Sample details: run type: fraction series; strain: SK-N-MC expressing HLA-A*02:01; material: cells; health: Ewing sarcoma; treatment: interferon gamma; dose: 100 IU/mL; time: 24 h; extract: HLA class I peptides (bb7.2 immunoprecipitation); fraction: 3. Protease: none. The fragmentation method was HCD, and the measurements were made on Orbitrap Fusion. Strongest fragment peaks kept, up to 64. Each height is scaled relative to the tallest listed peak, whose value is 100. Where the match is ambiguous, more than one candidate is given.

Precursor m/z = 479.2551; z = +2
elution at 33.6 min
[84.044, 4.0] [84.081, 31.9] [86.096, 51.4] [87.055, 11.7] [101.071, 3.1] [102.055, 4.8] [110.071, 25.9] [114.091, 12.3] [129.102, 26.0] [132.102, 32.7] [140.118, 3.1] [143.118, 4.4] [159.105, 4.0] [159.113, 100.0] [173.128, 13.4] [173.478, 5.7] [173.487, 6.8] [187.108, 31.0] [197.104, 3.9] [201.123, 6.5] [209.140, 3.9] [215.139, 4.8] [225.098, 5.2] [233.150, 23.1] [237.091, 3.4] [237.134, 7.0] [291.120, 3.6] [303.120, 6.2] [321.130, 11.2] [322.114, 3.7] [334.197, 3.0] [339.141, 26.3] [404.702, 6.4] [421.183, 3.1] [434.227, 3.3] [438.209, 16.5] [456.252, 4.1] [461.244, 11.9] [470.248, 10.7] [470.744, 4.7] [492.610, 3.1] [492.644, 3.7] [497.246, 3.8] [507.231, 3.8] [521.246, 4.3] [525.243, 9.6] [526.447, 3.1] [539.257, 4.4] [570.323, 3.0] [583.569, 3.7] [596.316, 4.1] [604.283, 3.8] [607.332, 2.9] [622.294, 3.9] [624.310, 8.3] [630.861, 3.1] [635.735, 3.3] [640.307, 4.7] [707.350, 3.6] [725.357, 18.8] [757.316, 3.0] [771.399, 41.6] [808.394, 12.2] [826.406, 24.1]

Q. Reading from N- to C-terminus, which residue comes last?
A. L/I = leucine or isoleucine.

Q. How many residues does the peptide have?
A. 9 residues.

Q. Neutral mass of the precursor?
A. 956.496 Da; that is (m/z − 1.00728) times 2.

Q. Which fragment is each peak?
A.
| m/z | ion |
|---|---|
| 159.113 | a(2) |
| 86.096 | imm L/I |
| 771.399 | y(7) |
| 132.102 | y(1) |
| 187.108 | b(2) |
| 339.141 | internal NSH |
| 110.071 | imm H |
| 826.406 | b(8) |
| 233.150 | y(2) |
| 725.357 | b(7) |
| 438.209 | internal VNSH |
| 173.128 | internal VT-CO |
| 114.091 | y(1)-H2O |
| 808.394 | b(8)-H2O |
| 87.055 | imm N |
| 321.130 | internal NSH-H2O |
| 470.248 | parent-H2O++ |
| 525.243 | b(5) |
| 624.310 | b(6) |
| 237.134 | internal HV |
| 201.123 | internal VT |
| 404.702 | b(8)-H2O++ |
| 225.098 | internal SH |
| 215.139 | y(2)-H2O |
| 470.744 | parent-NH3++ |
| 596.316 | a(6) |
| 209.140 | internal HV-CO |
| 197.104 | internal SH-CO |
| 497.246 | a(5) |
| 507.231 | b(5)-H2O |
| 707.350 | b(7)-H2O |
| 570.323 | y(5) |
| 334.197 | y(3) |

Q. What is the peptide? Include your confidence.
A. SVNSHVTTL, probability 0.99

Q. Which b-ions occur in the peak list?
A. b2, b5, b6, b7 and b8.

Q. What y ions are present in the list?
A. y1, y2, y3, y5 and y7.

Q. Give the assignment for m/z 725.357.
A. The peak at m/z 725.357 is b(7): the first 7 residues (SVNSHVT), charge 1+.

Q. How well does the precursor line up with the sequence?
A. The m/z calculates to 479.2536, so the error is +3.1 ppm.